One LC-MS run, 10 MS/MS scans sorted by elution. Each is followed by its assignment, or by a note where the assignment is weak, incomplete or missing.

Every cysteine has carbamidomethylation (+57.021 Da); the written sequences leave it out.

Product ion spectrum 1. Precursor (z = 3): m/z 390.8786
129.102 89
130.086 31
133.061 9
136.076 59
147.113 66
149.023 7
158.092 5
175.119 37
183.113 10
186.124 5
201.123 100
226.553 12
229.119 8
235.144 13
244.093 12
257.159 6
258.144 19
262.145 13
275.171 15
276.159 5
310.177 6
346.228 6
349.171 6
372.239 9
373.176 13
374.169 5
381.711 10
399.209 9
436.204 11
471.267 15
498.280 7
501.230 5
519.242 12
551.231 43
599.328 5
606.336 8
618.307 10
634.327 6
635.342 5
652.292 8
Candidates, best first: {"KENVTTVSHR": "85%"}
Backbone bonds with an ion: 5 of 9; Protein: Methyl-accepting chemotaxis protein (Ferpe_0367, H9UAG4); Organism: Fervidobacterium pennivorans; Neutral mass: 1169.614 Da
Annotation: 158.092 y1-NH3, 175.119 y1, 258.144 b2, 399.209 y3, 498.280 y4, 599.328 y5

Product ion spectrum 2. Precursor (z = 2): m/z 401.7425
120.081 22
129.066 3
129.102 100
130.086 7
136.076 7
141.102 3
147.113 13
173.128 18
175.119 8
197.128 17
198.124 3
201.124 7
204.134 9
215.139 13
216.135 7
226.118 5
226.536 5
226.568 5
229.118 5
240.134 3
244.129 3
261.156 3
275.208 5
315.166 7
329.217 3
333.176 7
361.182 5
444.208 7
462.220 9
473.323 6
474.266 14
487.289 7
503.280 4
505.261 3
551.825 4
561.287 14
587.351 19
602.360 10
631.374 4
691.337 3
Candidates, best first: {"SKILGER": "45%"}
Neutral mass: 801.470 Da
Annotation: 175.119 y1, 198.124 b2-H2O, 216.135 b2, 329.217 b3, 361.182 y3, 474.266 y4, 587.351 y5

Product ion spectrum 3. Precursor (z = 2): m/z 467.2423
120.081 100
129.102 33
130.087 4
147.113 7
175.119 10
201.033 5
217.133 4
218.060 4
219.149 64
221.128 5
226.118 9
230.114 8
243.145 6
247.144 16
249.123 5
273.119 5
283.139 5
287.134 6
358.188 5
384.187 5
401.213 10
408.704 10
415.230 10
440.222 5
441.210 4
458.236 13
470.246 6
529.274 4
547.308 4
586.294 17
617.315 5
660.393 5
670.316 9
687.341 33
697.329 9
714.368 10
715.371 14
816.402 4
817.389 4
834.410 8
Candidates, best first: {"VFTGNKGPN": "99%"}
Backbone bonds with an ion: 8 of 8; Protein: phosphoribosylamine--glycine ligase (Ferpe_1968, H9UES3); Organism: Fervidobacterium pennivorans; Neutral mass: 932.470 Da
Annotation: 120.081 immonium F, 219.149 a2, 221.128 internal FT-CO, 230.114 y2, 243.145 internal NK, 247.144 b2, 249.123 internal FT, 273.119 internal TGN, 287.134 y3, 401.213 b8 2+, 408.704 y8-H2O 2+, 415.230 y4, 458.236 precursor-H2O 2+, 529.274 y5, 586.294 y6, 670.316 y7-NH3, 687.341 y7, 816.402 y8-H2O, 817.389 y8-NH3, 834.410 y8

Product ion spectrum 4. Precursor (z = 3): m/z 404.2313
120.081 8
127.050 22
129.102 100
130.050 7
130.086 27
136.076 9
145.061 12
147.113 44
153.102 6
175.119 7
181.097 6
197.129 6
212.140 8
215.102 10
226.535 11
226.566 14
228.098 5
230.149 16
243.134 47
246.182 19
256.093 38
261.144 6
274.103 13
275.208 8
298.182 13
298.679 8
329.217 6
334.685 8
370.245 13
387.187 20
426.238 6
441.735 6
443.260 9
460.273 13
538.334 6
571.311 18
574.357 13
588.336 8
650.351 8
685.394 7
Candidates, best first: {"TKVNT(-h2o)PQDVVK": "90%"}
Backbone bonds with an ion: 8 of 10; Protein: 2-oxoacid:ferredoxin oxidoreductase, beta subunit (Ferpe_0350, H9UAE8); Organism: Fervidobacterium pennivorans; Neutral mass: 1209.672 Da
Annotation: 129.102 y1-H2O, 130.086 y1-NH3, 147.113 y1, 212.140 b2-H2O, 230.149 b2, 246.182 y2, 329.217 b3, 334.685 y6-NH3 2+, 426.238 b4-NH3, 441.735 y8 2+, 443.260 b4, 460.273 y4, 571.311 y5-NH3, 588.336 y5, 685.394 y6

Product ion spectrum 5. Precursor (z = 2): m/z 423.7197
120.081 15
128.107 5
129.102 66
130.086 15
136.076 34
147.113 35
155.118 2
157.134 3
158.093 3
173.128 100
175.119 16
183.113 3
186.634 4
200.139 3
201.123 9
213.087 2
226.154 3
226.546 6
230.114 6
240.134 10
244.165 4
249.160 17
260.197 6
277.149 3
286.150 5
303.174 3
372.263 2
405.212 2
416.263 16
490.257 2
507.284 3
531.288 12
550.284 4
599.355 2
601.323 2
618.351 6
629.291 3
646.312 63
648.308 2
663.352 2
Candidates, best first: {"SIDDIQR": "99%"}
Backbone bonds with an ion: 5 of 6; Protein: Uncharacterized protein (Ferpe_0046, H9U9L5); Organism: Fervidobacterium pennivorans; Neutral mass: 845.425 Da
Annotation: 158.093 y1-NH3, 173.128 a2, 175.119 y1, 183.113 b2-H2O, 201.123 b2, 286.150 y2-NH3, 303.174 y2, 416.263 y3, 531.288 y4, 629.291 y5-NH3, 646.312 y5

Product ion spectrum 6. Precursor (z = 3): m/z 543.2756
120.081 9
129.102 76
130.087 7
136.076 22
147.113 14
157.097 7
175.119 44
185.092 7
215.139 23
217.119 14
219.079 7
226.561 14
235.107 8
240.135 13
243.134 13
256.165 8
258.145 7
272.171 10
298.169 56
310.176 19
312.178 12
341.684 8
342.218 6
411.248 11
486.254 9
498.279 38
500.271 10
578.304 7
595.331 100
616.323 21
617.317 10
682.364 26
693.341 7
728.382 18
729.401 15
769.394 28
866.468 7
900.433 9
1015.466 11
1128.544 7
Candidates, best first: {"IEKEIDMSSPSVHR": "99%"}
Backbone bonds with an ion: 11 of 13; Protein: Hydrogenase, Fe-only (Ferpe_0292, H9UA90); Organism: Fervidobacterium pennivorans; Neutral mass: 1626.805 Da
Annotation: 157.097 internal SP-CO, 175.119 y1, 185.092 internal SP, 215.139 a2, 219.079 internal MS, 240.135 internal EK-H2O, 243.134 b2, 258.145 internal EK, 298.169 y5 2+, 312.178 y2, 341.684 y6 2+, 411.248 y3, 486.254 internal KEID, 498.279 y4, 500.271 b4, 578.304 y5-NH3, 595.331 y5, 682.364 y6, 693.341 y12 2+, 728.382 b6, 769.394 y7, 900.433 y8, 1015.466 y9, 1128.544 y10

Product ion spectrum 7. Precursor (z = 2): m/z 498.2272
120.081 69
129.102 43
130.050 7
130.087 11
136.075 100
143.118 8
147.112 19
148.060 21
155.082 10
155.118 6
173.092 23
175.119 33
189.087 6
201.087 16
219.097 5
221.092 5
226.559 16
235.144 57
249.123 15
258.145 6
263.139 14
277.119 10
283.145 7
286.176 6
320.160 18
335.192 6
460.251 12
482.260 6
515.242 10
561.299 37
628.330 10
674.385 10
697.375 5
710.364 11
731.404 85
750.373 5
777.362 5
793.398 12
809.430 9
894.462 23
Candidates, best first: {"KGEWFEAE": "40%"}
Neutral mass: 994.440 Da
Annotation: 120.081 immonium F, 130.050 y1-H2O, 148.060 y1, 201.087 y2-H2O, 219.097 y2, 777.362 b6

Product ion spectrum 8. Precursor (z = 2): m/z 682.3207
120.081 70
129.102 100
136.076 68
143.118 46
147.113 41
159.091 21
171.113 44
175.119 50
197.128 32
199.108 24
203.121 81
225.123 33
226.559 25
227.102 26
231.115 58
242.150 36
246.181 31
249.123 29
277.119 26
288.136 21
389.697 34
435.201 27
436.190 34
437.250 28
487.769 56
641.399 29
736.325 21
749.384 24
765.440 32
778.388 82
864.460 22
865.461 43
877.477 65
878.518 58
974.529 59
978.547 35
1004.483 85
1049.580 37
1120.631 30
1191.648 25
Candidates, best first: {"MVEPEPFDRPF": "60%"}
Neutral mass: 1362.627 Da
Annotation: 120.081 immonium F, 203.121 a2, 231.115 b2, 389.697 y6 2+, 778.388 y6, 1004.483 y8

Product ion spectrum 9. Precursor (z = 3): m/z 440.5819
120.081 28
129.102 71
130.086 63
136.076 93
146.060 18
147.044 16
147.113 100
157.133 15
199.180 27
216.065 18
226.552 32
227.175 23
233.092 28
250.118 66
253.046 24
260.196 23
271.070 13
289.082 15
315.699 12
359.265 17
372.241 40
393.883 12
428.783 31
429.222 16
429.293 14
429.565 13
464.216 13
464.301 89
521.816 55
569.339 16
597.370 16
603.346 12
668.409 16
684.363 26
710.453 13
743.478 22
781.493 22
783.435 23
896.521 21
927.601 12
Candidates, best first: {"NYDALIRDVLK": "99%"}
Backbone bonds with an ion: 9 of 10; Protein: ABC-type dipeptide transport system, periplasmic component (Ferpe_0761, H9UBI5); Organism: Fervidobacterium pennivorans; Neutral mass: 1318.724 Da
Annotation: 129.102 y1-H2O, 130.086 y1-NH3, 136.076 immonium Y, 147.113 y1, 199.180 internal LI-CO, 227.175 internal LI, 250.118 a2, 260.196 y2, 315.699 y5 2+, 359.265 y3, 372.241 y6 2+, 428.783 y7 2+, 464.301 y8 2+, 521.816 y9 2+, 603.346 y10 2+, 743.478 y6, 927.601 y8

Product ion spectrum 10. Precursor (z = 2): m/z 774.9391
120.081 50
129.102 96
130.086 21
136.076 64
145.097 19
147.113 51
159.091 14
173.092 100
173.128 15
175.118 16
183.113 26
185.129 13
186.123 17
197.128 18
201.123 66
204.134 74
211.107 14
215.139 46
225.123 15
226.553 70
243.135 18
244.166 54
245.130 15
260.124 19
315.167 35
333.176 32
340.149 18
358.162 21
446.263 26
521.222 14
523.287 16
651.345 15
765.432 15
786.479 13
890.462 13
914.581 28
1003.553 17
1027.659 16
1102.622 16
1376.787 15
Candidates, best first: {"ELDYLKQLVIEGK selected as M+1": "99%"}
Backbone bonds with an ion: 11 of 12; Protein: ABC-type transport system, periplasmic component/surface lipoprotein (Ferpe_0004, H9U9H4); Organism: Fervidobacterium pennivorans; Neutral mass: 1547.864 Da (M+1 peak)
Annotation: 129.102 y1-H2O, 130.086 y1-NH3, 136.076 immonium Y, 147.113 y1, 186.123 y2-H2O, 204.134 y2, 215.139 a2, 225.123 b2-H2O, 243.135 b2, 315.167 y3-H2O, 333.176 y3, 340.149 b3-H2O, 358.162 b3, 446.263 y4, 521.222 b4, 765.432 precursor-H2O 2+, 786.479 y7, 890.462 b7, 914.581 y8, 1003.553 b8, 1027.659 y9, 1102.622 b9

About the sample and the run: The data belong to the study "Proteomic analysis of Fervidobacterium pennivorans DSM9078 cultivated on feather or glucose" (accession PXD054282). The sample under study is from Fervidobacterium pennivorans DSM 9078. The study asks which enzymes the thermophilic anaerobe Fervidobacterium pennivorans DSM 9078 uses to degrade chicken feather keratin. Cells were grown with feather or glucose as the sole carbon source, and both the cellular proteome and the exoproteome were analysed by label-free shotgun proteomics. Cleavage enzyme: trypsin. Source instrument: Orbitrap Exploris 480.